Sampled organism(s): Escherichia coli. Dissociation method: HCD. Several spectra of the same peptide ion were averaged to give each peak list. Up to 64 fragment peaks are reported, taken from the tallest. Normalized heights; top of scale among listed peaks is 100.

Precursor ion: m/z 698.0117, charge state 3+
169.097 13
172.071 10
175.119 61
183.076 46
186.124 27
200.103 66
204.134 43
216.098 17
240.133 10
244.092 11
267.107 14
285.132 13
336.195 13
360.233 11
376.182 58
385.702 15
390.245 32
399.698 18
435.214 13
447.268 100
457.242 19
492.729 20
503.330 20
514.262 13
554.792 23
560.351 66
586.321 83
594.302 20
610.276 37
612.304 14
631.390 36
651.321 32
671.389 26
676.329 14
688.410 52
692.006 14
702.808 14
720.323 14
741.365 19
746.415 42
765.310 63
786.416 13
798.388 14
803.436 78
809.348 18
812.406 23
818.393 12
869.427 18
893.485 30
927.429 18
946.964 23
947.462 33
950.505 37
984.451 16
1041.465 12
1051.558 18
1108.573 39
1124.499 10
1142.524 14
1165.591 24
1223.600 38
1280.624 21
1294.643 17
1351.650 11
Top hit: AQK[Carboxymethyl]EHFANGGTFDQISKR (very strong)
Chemical formula: C90H138N28O30; Theoretical neutral mass: 2091.0134 Da; Intensity explained: 31%; Backbone bonds with an ion: 9 of 17; Protein's organism: Escherichia coli
Peaks accounted for:
169.097 13 none
172.071 10 none
175.119 61 y1
183.076 46 b2-NH3
186.124 27 none
200.103 66 b2
204.134 43 none
216.098 17 int. GGT
240.133 10 none
244.092 11 none
267.107 14 none
285.132 13 none
336.195 13 none
360.233 11 none
376.182 58 none
385.702 15 none
390.245 32 y3
399.698 18 none
435.214 13 none
447.268 100 none
457.242 19 none
492.729 20 b8++
503.330 20 y4
514.262 13 none
554.792 23 y10++
560.351 66 none
586.321 83 none
594.302 20 none
610.276 37 none
612.304 14 none
631.390 36 y5
651.321 32 none
671.389 26 none
676.329 14 none
688.410 52 none
692.006 14 parent-H2O+++
702.808 14 none
720.323 14 none
741.365 19 none
746.415 42 y6
765.310 63 none
786.416 13 none
798.388 14 none
803.436 78 none
809.348 18 none
812.406 23 none
818.393 12 none
869.427 18 none
893.485 30 y7
927.429 18 none
946.964 23 y16++
947.462 33 y16++ isotope
950.505 37 none
984.451 16 b8
1041.465 12 b9
1051.558 18 y9
1108.573 39 y10
1124.499 10 none
1142.524 14 none
1165.591 24 none
1223.600 38 none
1280.624 21 none
1294.643 17 none
1351.650 11 none